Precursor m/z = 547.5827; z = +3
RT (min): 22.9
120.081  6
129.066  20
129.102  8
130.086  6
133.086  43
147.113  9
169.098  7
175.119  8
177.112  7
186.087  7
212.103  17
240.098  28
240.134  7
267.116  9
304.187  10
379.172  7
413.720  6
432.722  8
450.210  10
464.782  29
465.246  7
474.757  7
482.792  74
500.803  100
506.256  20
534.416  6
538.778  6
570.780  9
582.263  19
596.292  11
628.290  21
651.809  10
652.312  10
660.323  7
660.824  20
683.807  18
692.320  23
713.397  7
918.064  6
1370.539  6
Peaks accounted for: 175.119 is y(1) +R | 432.722 is y(7)²⁺ | 506.256 is y(8)²⁺ +F | 570.780 is y(9)²⁺ +E | 628.290 is y(10)²⁺ +D | 692.320 is y(11)²⁺ +Q | 538.778 is y(9)-CH4SO²⁺ | 596.292 is y(10)-CH4SO²⁺ | 660.323 is y(11)-CH4SO²⁺ | 683.807 is y(11)-NH3²⁺ | 240.098 is b(2)-H2O | 120.081 is imm F
Possible sequences:
1. EQQDEFAM[+15.9949]ESVRR - very high
Mods: oxidation on M8
Elemental formula: C66H105N21O26S
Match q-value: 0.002
Protein match: Acetyl-CoA C-acyltransferase (H16_A0170, Q0KF99)
Residues: 174-186
Order not fixed by the main ion series: E1-Q2, A7-R12

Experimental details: The sample comes from Cupriavidus necator H16. Conditions of this sample: strain: H16 (DSM 428); genome: GCA_000009285.2; material: whole cells; setting: chemostat steady state; medium: minimal medium, ammonium limitation (fructose carbon source); dilution rate: 0.20 per hour. Proteolysis was carried out with trypsin. How were the spectra acquired? On Q Exactive HF, using HCD.